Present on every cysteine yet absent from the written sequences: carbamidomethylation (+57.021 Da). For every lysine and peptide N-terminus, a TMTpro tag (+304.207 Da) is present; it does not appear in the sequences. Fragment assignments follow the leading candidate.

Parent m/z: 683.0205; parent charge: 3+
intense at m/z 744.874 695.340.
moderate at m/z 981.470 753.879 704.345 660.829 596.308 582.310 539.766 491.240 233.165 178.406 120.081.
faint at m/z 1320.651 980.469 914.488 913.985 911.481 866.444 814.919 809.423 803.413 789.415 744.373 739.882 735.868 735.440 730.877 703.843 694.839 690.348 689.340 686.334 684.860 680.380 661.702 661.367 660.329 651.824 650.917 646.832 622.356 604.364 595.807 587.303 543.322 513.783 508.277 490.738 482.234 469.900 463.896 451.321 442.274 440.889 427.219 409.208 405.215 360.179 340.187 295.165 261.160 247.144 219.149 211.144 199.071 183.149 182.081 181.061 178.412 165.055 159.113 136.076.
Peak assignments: 182.081 is y1 +Y, 295.165 is y2 +I, 442.274 is b1 +H, 543.322 is b2 +T, 680.380 is b3 +H, 809.423 is b4 +E, 405.215 is b4^2+, 866.444 is b5 +G, 981.470 is b6 +D, 491.240 is b6^2+, 539.766 is b7^2+ +P, 596.308 is b8^2+ +L, 1320.651 is b9 +E, 660.829 is b9^2+, 704.345 is b10^2+ +S, 753.879 is b11^2+ +V, 803.413 is b12^2+ +V, 482.234 is b6-H2O^2+, 587.303 is b8-H2O^2+, 651.824 is b9-H2O^2+, 695.340 is b10-H2O^2+, 744.874 is b11-H2O^2+, 183.149 is internal PL-CO, 211.144 is internal PL, 219.149 is internal VF-CO, 233.165 is internal FI-CO, 247.144 is internal VF, 261.160 is internal FI, 340.187 is internal PLE, 427.219 is internal PLES, 120.081 is Imm-F, 136.076 is Imm-Y
Peptide call: HTHEGDPLESVVFIY - 0.99
Mods: only the fixed ones; Monoisotopic mass: 2046.0383 Da; Share of listed intensity explained: 79%; Backbone bonds with an ion: 14 of 14; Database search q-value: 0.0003; Protein match: Twinfilin-2 (TWF2, Q6IBS0); Position in protein: 243-257; Protein's organism: Homo sapiens; Peptide ends: one end was not made by the enzyme; Order not shown by the fragments: none

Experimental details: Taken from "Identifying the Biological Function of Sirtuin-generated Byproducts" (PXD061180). The sample was sourced from Homo sapiens. Experimental condition: strain: HCT116; material: cell lysate; extract: soluble fraction after 48-58 °C heat gradient; multiplexed treatments: water control, O-acetyl-ADP-ribose, ADP-ribose, nicotinamide, NAD, AMP (1 mM each). The digest was prepared with trypsin. Precursors were fragmented using HCD; instrument: Orbitrap Fusion Lumos.